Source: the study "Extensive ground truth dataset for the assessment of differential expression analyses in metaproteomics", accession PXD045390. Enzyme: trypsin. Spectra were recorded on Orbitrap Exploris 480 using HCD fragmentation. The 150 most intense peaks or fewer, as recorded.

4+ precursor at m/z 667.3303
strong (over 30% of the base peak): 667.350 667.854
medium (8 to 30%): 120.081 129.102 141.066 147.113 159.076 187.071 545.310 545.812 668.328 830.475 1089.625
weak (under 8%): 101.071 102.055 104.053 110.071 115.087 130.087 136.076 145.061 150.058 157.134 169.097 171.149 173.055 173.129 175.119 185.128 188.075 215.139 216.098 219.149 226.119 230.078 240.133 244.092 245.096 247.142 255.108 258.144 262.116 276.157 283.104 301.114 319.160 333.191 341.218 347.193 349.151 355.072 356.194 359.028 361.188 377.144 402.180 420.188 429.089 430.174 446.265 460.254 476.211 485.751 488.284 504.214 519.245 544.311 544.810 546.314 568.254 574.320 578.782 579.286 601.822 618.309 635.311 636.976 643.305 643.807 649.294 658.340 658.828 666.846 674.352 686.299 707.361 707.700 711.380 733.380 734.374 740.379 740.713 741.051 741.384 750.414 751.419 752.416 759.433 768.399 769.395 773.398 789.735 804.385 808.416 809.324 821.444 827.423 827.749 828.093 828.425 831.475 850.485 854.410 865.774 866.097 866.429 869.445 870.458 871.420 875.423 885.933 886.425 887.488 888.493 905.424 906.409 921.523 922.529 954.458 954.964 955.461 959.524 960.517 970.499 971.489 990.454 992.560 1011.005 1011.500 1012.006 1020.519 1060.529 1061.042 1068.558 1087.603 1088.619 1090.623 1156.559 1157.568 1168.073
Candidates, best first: {"ADGGFVVLHDKELEGETTGHGAVAEK": "99%"}
Mods: none
Monoisotopic mass: 2665.2984 Da
Share of listed intensity explained: 33%
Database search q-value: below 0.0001
Precursor neutral mass: 2665.292 Da
Fragment annotation:
- 102.06: immonium E
- 110.07: immonium H
- 120.08: immonium F
- 129.10: y_1-H2O
- 130.09: y_1-NH3
- 147.11: y_1
- 159.08: a_2
- 187.07: b_2
- 188.08: b_2 M+1
- 216.10: a_3
- 230.08: internal DGG
- 244.09: b_3
- 245.10: b_3 M+1
- 258.14: y_2-H2O
- 262.12: internal GGF
- 276.16: y_2
- 283.10: b_4-H2O
- 301.11: b_4
- 347.19: y_3
- 356.19: y_7 2+
- 361.19: internal GGFV
- 377.14: internal DGGF
- 430.17: b_5-H2O
- 446.27: y_4
- 485.75: y_10 2+
- 574.32: y_6
- 578.78: y_12 2+
- 579.29: y_12 2+ M+1
- 643.31: y_13 2+
- 643.81: y_13 2+ M+1
- 707.36: y_20 3+
- 707.70: y_20 3+ M+1
- 711.38: y_7
- 740.38: y_21 3+
- 740.71: y_21 3+ M+1
- 741.05: y_21 3+ M+2
- 741.38: y_21 3+ M+3
- 768.40: y_8
- 808.42: y_23 3+
- 827.42: y_24 3+
- 865.77: y_25 3+
- 869.45: y_9
- 885.93: y_17 2+
- 954.46: y_18 2+
- 954.96: y_18 2+ M+1
- 955.46: y_18 2+ M+2
- 970.50: y_10
- 1011.01: y_19 2+
- 1011.50: y_19 2+ M+1
- 1012.01: y_19 2+ M+2
- 1060.53: y_20 2+
- 1156.56: y_12
- 1157.57: y_12 M+1